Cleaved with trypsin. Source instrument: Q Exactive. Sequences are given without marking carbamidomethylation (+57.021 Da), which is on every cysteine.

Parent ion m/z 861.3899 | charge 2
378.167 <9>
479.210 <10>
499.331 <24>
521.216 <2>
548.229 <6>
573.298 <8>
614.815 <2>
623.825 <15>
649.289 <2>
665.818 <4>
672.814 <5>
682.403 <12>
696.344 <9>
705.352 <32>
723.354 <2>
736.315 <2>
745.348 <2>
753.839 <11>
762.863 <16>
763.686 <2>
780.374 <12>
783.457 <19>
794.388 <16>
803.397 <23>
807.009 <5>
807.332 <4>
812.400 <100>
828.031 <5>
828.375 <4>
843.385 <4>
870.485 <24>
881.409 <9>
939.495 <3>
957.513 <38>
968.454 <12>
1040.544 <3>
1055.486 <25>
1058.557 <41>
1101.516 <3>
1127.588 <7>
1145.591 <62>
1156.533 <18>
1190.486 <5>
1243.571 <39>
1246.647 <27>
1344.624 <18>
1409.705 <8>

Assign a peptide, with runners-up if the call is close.
VDYTSTSSTGGS(+79.97)PVRK, 99%

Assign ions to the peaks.
812.400 p-H3PO4++; 1145.591 y12-H3PO4+; 1058.557 y11-H3PO4+; 1243.571 y12+; 957.513 y10-H3PO4+; 705.352 y6-H2O+; 1246.647 y13-H3PO4+; 1055.486 y10+; 870.485 y9-H3PO4+; 499.331 y4+; 783.457 y8-H3PO4+; 1344.624 y13+; 1156.533 y11+; 762.863 y15-H3PO4++; 623.825 y13-H3PO4++; 968.454 y9+; 780.374 y7+; 682.403 y7-H3PO4+; 479.210 b4+; 378.167 b3+; 881.409 y8+; 1409.705 y14-H3PO4+; 573.298 y12-H3PO4++; 548.229 b5-H2O+; 672.814 y13++; 745.348 y14-H2O++; 736.315 b7-H2O+; 649.289 b6-H2O+; 723.354 y6+

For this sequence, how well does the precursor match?
The theoretical m/z is 861.3907, which gives an error of -1.0 ppm.

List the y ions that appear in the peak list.
y4, y6, y7, y8, y9, y10, y11, y12 and y13.

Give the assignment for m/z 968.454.
Peak m/z 968.454 -> y9+: the last 9 residues (STGGSPVRK), charge 1+.